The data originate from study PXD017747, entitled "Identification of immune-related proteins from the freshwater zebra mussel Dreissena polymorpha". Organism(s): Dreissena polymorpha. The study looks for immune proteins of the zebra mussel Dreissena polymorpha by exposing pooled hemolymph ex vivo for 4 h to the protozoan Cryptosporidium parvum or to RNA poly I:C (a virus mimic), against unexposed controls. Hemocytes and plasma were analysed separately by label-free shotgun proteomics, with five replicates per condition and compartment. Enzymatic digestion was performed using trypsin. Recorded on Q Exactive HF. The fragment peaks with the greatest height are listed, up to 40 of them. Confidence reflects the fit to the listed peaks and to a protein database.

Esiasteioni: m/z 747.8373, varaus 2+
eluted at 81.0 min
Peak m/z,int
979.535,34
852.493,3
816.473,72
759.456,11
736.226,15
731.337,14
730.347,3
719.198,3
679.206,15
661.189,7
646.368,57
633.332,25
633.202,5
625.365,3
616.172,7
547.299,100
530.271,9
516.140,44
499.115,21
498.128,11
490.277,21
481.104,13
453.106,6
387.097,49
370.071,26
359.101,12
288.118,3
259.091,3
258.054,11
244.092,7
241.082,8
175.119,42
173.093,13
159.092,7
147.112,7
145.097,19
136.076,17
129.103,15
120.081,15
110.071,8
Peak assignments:
mz,ion
547.299,y(5)
816.473,y(8)
646.368,y(6)
387.097,b(3)
516.140,b(4)
175.119,y(1)
979.535,y(9)
370.071,b(3)-NH3
499.115,b(4)-NH3
490.277,y(4)
136.076,immonium Y
736.226,b(6)
679.206,b(5)
120.081,immonium F
359.101,a(3)
759.456,y(7)
498.128,b(4)-H2O
258.054,b(2)
530.271,y(5)-NH3
241.082,internal EE-H2O
661.189,b(5)-H2O
259.091,internal EE
719.198,b(6)-NH3
What it could be:
* C(+57.02)N(-17.03)EEYGLVGPAFR (prob. 0.75)
Precursor neutral mass: 1493.660 Da